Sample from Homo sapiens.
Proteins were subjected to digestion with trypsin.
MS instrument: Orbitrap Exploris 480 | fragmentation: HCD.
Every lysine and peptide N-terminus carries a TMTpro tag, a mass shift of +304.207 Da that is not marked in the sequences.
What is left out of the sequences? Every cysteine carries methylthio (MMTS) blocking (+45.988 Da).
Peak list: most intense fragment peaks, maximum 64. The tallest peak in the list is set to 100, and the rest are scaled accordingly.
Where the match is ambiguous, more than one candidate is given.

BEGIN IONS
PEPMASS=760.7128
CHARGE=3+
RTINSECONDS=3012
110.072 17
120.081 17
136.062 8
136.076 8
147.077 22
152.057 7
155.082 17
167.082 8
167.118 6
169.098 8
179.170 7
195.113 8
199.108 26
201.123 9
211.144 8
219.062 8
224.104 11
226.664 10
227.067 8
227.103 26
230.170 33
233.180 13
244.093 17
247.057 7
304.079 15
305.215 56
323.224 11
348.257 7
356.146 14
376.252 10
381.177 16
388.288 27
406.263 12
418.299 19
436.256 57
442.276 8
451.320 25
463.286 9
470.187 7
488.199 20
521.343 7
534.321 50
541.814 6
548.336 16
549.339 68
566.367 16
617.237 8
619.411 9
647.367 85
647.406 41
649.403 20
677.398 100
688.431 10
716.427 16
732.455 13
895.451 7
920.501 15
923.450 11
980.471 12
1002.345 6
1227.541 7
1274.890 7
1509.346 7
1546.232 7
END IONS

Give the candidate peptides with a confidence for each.
- MLQPCGPPADKPEEN	confident

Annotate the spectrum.
y2-H2O (244.093); int(PCG) (304.079); cleaved tag (305.215); int(PEE) (356.146); int(PPAD) (381.177); b1 (436.256); y4-H2O (470.187); y4 (488.199); a2 (521.343); b2 (549.339); a3 (649.403); b3 (677.398); int(PADK) (716.427); a5 (895.451); y5 (920.501); b5 (923.450); b6 (980.471)

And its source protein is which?
Splicing factor 3B subunit 5 (SF3B5, Q9BWJ5), residues 72 to 86.

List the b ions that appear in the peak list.
b1, b2, b3, b5 and b6.